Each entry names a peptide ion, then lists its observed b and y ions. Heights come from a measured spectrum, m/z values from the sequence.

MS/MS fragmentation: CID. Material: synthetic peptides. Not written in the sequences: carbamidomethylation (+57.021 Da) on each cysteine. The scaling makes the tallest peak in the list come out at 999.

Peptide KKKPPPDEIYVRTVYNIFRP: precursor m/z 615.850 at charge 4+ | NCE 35
226.155 10 b6³⁺
241.676 30 b4²⁺
257.197 40 b2
272.172 20 y2
290.202 20 b5²⁺
323.687 20 y5²⁺
338.729 20 b6²⁺
385.292 30 b3
389.221 20 y9³⁺
396.242 120 b7²⁺
399.561 10 b10³⁺
405.219 20 y6²⁺
419.240 150 y3
422.244 30 y10³⁺
432.583 20 b11³⁺
454.753 20 y7²⁺
460.764 90 b8²⁺
476.598 20 y11³⁺
482.345 30 b4
484.617 60 b12³⁺
505.277 20 y8²⁺
514.293 40 y12³⁺
517.306 160 b9²⁺
518.300 70 b13³⁺
532.324 100 y4
551.323 110 b14³⁺
557.307 30 y13³⁺
579.398 100 b5
583.327 150 y9²⁺
595.649 50 y14³⁺
598.837 320 b10²⁺
605.677 40 b15³⁺
628.000 50 y15³⁺
632.862 230 y10²⁺
643.691 40 b16³⁺
646.367 90 y5
648.372 40 b11²⁺
660.351 220 y16³⁺
676.450 10 b6
681.386 50 b17³⁺
692.702 779 y17³⁺
714.393 999 y11²⁺
726.422 20 b12²⁺
730.409 120 b18³⁺
735.400 440 y18³⁺
770.935 480 y12²⁺
776.946 50 b13²⁺
778.099 460 y19³⁺
782.442 130 b19³⁺
791.477 40 b7
809.430 100 y6
826.480 100 b14²⁺
835.457 599 y13²⁺
892.970 300 y14²⁺
908.012 30 b15²⁺
908.499 20 y7
920.520 20 b8
941.497 320 y15²⁺
965.033 90 b16²⁺
990.023 120 y16²⁺
1009.547 20 y8
1038.549 360 y17²⁺
1102.597 30 y18²⁺

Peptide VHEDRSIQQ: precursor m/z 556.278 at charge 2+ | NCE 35
237.135 480 b2
241.106 20 b4²⁺
275.135 50 y2
366.177 130 b3
419.214 40 b7²⁺
475.251 70 y4
481.204 50 b4
483.244 999 b8²⁺
506.744 639 y8²⁺
631.352 60 y5
637.305 70 b5
724.337 50 b6
746.379 140 y6
837.421 360 b7
875.422 789 y7
965.480 360 b8

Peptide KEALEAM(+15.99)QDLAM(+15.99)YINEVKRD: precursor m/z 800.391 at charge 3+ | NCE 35
418.241 133 y3
442.266 200 b4
517.309 200 y4
518.775 67 y8²⁺
571.309 200 b5
627.811 133 y10²⁺
642.346 133 b6
646.352 133 y5
682.315 133 b12²⁺
684.353 466 y11²⁺
741.867 133 y12²⁺
760.395 400 y6
763.847 133 b13²⁺
789.381 133 b7
873.479 200 y7
879.413 133 y14²⁺
914.932 466 y15²⁺
917.440 466 b8
941.932 133 b16²⁺
979.453 333 y16²⁺
1032.467 200 b9
1036.542 400 y8
1071.514 866 y18²⁺
1136.035 999 y19²⁺
1145.551 67 b10
1183.578 133 y9
1216.588 67 b11
1254.615 67 y10

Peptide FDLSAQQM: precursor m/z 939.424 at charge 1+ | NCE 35
278.117 10 y2
376.187 30 b3
406.175 120 y3
463.219 40 b4
477.213 90 y4
534.256 140 b5
564.245 130 y5
662.314 649 b6
677.329 260 y6
790.373 999 b7
792.356 40 y7

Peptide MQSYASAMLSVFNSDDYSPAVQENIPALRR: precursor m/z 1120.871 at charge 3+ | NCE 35
331.220 10 y2
347.138 20 b3
420.264 10 y7²⁺
444.304 20 y3
484.785 20 y8²⁺
510.202 40 b4
548.815 50 y9²⁺
581.239 30 b5
598.349 70 y10²⁺
612.394 50 y5
633.867 30 y11²⁺
668.271 20 b6
682.394 120 y12²⁺
725.478 80 y6
739.308 60 b7
807.442 260 y14²⁺
839.521 10 y7
864.955 190 y15²⁺
870.348 50 b8
922.469 110 y16²⁺
965.984 190 y17²⁺
968.564 50 y8
983.432 90 b9
1023.006 200 y18²⁺
1070.464 90 b10
1096.622 779 y9
1146.074 160 y20²⁺
1169.533 20 b11
1189.590 999 y21²⁺
1195.691 30 y10
1246.132 599 y22²⁺
1266.728 40 y11
1311.653 559 y23²⁺
1316.601 40 b12
1347.171 410 y24²⁺
1363.781 20 y12
1390.687 599 y25²⁺
1426.206 410 y26²⁺
1430.644 30 b13
1507.737 250 y27²⁺
1517.676 40 b14
1551.253 729 y28²⁺
1613.876 30 y14
1615.283 50 y29²⁺
1728.903 30 y15
1747.730 30 b16
1997.826 10 b18

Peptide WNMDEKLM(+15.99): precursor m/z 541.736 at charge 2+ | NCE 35
166.053 240 y1
279.137 170 y2
301.130 430 b2
391.675 60 y6²⁺
407.232 260 y3
432.170 110 b3
459.213 50 b7²⁺
536.275 90 y4
651.302 500 y5
676.240 40 b5
782.342 999 y6
804.334 30 b6
896.385 130 y7
917.419 360 b7

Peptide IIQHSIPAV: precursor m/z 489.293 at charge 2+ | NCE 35
189.123 20 y2
227.175 40 b2
286.176 889 y3
376.208 849 y7²⁺
395.235 100 b7²⁺
430.753 320 b8²⁺
432.751 10 y8²⁺
579.325 20 b5
692.409 999 b6
751.410 90 y7
860.499 100 b8

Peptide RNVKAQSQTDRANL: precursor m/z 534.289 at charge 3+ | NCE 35
271.151 80 b2
285.180 80 b5²⁺
349.209 80 b6²⁺
370.220 480 b3
392.725 120 b7²⁺
452.728 160 y8²⁺
456.754 160 b8²⁺
473.283 400 y4
498.315 599 b4
507.278 240 b9²⁺
516.757 440 y9²⁺
552.276 80 y10²⁺
564.791 240 b10²⁺
569.352 160 b5
588.310 280 y5
616.323 40 y11²⁺
642.842 120 b11²⁺
665.857 80 y12²⁺
678.361 200 b12²⁺
689.358 999 y6
697.410 200 b6
722.879 120 y13²⁺
735.382 679 b13²⁺
817.416 360 y7
904.448 559 y8

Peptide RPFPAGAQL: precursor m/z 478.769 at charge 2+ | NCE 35
254.161 330 b2
260.160 100 y2
313.674 40 b6²⁺
331.198 10 y3
349.193 430 b7²⁺
388.219 20 y4
401.230 200 b3
413.222 999 b8²⁺
556.309 130 y6
569.319 120 b5
626.341 130 b6
697.378 380 b7
703.377 190 y7
825.437 290 b8

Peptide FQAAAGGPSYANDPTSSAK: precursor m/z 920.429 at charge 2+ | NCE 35
276.134 40 b2
305.182 20 y3
347.171 150 b3
392.214 50 y4
418.208 100 b4
489.246 170 b5
493.262 20 y5
527.246 10 y10²⁺
546.267 70 b6
570.762 10 y11²⁺
590.314 460 y6
603.289 120 b7
619.288 20 y12²⁺
647.799 40 y13²⁺
676.310 70 y14²⁺
700.341 40 b8
705.341 180 y7
711.828 40 y15²⁺
747.347 130 y16²⁺
782.866 350 y17²⁺
787.373 50 b9
819.384 220 y8
846.895 100 y18²⁺
890.421 549 y9
950.437 190 b10
1021.474 70 b11
1053.485 160 y10
1135.517 60 b12
1140.517 30 y11
1237.570 749 y12
1250.544 290 b13
1294.591 559 y13
1347.596 20 b14
1351.612 999 y14
1422.650 420 y15
1448.644 10 b15
1493.687 120 y16
1535.676 50 b16
1564.724 70 y17
1622.708 40 b17
1693.745 60 b18

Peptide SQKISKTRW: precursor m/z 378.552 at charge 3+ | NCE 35
181.103 70 y2²⁺
205.097 20 y1
216.098 150 b2
231.627 20 y3²⁺
295.674 30 y4²⁺
336.706 40 b6²⁺
339.190 110 y5²⁺
344.193 60 b3
361.198 999 y2
387.229 30 b7²⁺
395.732 130 y6²⁺
457.277 120 b4
459.780 879 y7²⁺
462.246 220 y3
465.280 80 b8²⁺
523.809 60 y8²⁺
544.309 30 b5
590.341 30 y4
677.373 40 y5
790.457 30 y6